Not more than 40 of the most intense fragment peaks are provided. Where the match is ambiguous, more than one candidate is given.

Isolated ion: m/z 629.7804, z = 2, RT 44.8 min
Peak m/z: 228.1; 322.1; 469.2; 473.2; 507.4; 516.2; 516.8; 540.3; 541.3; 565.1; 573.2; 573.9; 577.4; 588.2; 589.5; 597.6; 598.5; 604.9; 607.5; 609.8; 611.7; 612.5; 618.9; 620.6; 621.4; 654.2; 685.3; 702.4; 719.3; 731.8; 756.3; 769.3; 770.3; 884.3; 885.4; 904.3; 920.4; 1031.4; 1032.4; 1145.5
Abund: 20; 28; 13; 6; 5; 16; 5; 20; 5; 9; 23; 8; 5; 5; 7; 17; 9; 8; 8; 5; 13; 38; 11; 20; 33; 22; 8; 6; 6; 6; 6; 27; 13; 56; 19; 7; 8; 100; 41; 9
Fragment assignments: 322.1 [y(2) +FR], 469.2 [y(3) +M[Oxidation]], 540.3 [y(4) +A], 654.2 [y(5) +N], 769.3 [y(6) +D], 884.3 [y(7) +D], 1031.4 [y(8) +F], 516.2 [y(8)++], 1145.5 [y(9) +N], 573.2 [y(9)++], 228.1 [b(2) +IN], 719.3 [b(6)], 507.4 [y(8)-H2O++], 473.2 [b(4)-NH3], 588.2 [b(5)-NH3], 920.4 [b(8)-NH3], 620.6 [parent-H2O++], 541.3 [y(4) iso1], 770.3 [y(6) iso1], 885.4 [y(7) iso1], 1032.4 [y(8) iso1]
Top candidate: INFDDNAM[Oxidation]FR
Posterior probability: 99%
Other candidates: n/a
Formula: C54H79N15O18S | Calculated monoisotopic mass: 1257.5448 Da | Share of listed intensity explained: 69% | Cleavages seen: 8 of 9 | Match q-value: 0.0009 | Stretches of unproven order: F9-R10

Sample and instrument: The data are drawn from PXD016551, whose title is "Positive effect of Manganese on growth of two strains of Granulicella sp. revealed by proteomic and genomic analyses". This sample is of Granulicella sp. origin. Proteolysis was carried out with trypsin. The mass spectrometer used was LTQ Orbitrap Velos, with CID as the fragmentation method. Fragments were measured at unit resolution, so match them within 0.5 m/z.